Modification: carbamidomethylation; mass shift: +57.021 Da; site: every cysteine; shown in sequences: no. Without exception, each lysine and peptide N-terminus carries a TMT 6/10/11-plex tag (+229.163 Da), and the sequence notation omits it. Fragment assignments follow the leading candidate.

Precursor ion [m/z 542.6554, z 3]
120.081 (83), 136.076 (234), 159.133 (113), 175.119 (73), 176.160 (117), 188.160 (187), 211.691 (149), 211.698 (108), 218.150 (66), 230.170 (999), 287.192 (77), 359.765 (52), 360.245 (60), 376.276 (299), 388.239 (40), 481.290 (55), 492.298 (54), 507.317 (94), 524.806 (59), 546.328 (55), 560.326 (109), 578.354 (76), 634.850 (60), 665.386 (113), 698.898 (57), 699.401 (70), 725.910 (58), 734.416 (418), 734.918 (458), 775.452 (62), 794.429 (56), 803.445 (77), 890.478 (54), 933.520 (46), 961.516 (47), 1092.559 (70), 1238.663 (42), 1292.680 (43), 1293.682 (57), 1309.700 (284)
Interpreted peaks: 230.17 is cleaved tag, 376.28 is y1, 665.39 is y4, 560.33 is b7^2, 507.32 is y2, 287.19 is b1, 578.35 is y3, 360.25 is a2, 524.81 is b6^2, 794.43 is y5, 481.29 is b5^2, 388.24 is b2
Top candidate: GTSKESAMK
Confidence: 99%
Modified residues: only the fixed ones | Mass error: +1.0 ppm | Backbone bonds with an ion: 7 of 8 | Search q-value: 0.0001 | Protein match: Acyl-CoA-binding protein (Dbi, P31786) | Taxon: Mus musculus | Neutral mass: 1624.944 Da

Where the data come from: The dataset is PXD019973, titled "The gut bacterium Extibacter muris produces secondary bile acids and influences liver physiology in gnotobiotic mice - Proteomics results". Species: Mus musculus. Experimental condition: material: liver. The peptides result from digestion with trypsin. These spectra were measured on Q Exactive HF.